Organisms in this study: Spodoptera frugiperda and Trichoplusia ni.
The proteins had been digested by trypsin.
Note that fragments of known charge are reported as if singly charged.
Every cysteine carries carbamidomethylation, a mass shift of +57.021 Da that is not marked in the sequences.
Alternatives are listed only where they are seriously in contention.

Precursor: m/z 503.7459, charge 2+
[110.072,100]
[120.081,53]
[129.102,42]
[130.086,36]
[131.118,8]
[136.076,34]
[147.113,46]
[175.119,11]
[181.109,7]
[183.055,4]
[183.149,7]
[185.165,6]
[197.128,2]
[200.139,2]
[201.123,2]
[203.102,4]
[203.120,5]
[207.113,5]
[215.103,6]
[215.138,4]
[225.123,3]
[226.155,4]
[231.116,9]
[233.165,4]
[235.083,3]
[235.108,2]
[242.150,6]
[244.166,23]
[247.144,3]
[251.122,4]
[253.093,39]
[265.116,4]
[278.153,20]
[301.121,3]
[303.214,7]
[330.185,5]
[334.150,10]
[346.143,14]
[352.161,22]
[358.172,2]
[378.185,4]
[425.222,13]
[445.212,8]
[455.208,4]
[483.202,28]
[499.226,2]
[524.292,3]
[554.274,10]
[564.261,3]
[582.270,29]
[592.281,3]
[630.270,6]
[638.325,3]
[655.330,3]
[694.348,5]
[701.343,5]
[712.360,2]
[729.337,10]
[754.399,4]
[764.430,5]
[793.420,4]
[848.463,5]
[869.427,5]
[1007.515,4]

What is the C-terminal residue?
K, lysine.

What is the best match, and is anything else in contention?
1. HDVMVFMK, 0.99

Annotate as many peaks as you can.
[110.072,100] imm(H)
[120.081,53] imm(F)
[129.102,42] y1-H2O
[130.086,36] y1-NH3
[131.118,8] unknown
[136.076,34] unknown
[147.113,46] y1
[175.119,11] unknown
[181.109,7] unknown
[183.055,4] unknown
[183.149,7] unknown
[185.165,6] unknown
[197.128,2] unknown
[200.139,2] unknown
[201.123,2] unknown
[203.102,4] unknown
[203.120,5] internal-VM-CO
[207.113,5] unknown
[215.103,6] internal-DV
[215.138,4] unknown
[225.123,3] unknown
[226.155,4] unknown
[231.116,9] internal-VM
[233.165,4] unknown
[235.083,3] b2-H2O
[235.108,2] unknown
[242.150,6] unknown
[244.166,23] unknown
[247.144,3] internal-VF
[251.122,4] unknown
[253.093,39] b2
[265.116,4] unknown
[278.153,20] y2
[301.121,3] unknown
[303.214,7] unknown
[330.185,5] internal-VMV
[334.150,10] b3-H2O
[346.143,14] internal-DVM
[352.161,22] b3
[358.172,2] unknown
[378.185,4] internal-MVF
[425.222,13] y3
[445.212,8] internal-DVMV
[455.208,4] a4
[483.202,28] b4
[499.226,2] unknown
[524.292,3] y4
[554.274,10] a5
[564.261,3] b5-H2O
[582.270,29] b5
[592.281,3] unknown
[630.270,6] unknown
[638.325,3] unknown
[655.330,3] y5
[694.348,5] unknown
[701.343,5] a6
[712.360,2] unknown
[729.337,10] b6
[754.399,4] y6
[764.430,5] unknown
[793.420,4] unknown
[848.463,5] unknown
[869.427,5] y7
[1007.515,4] unknown

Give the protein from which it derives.
Glutaredoxin-3 (LOC118269998, A0A2H1WA34, Spodoptera frugiperda), residues 133 to 140.

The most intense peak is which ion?
The peak at m/z 110.072 belongs to imm(H), i.e. the immonium ion of histidine.